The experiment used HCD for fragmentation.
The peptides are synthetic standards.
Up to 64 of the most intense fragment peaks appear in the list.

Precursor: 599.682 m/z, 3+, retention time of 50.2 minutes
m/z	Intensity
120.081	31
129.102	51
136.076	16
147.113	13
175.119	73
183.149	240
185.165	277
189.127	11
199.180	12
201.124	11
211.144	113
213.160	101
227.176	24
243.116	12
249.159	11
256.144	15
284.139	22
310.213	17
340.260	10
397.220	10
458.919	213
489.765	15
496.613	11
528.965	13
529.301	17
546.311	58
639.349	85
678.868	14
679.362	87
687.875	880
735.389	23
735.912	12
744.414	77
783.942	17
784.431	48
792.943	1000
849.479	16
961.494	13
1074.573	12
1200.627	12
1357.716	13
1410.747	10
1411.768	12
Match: VLPLPWLSRYHFLR [99%]
Modifications: none | Elemental formula: C89H133N23O17 | Calculated mass: 1796.0250 Da
Matched peaks: {"y1": 175.119, "y5": 735.389, "y7^2": 489.765, "y8^2": 546.311, "y9^2": 639.349, "y10^2": 687.875, "y11^2": 744.414, "y11^3": 496.613, "y12^2": 792.943, "y12^3": 528.965, "y13^2": 849.479, "b2": 213.160, "b3": 310.213, "y7-NH3": 961.494, "y10-NH3": 1357.716, "y10-H2O^2": 678.868, "y10-NH3^2": 679.362, "y12-H2O^2": 783.942, "y12-NH3^2": 784.431, "a2": 185.165, "internal LP-CO": 183.149, "internal LS": 201.124, "internal LP": 211.144, "internal PW-CO": 256.144, "internal PW": 284.139, "F immonium": 120.081, "Y immonium": 136.076, "y12^3 M+1": 529.301}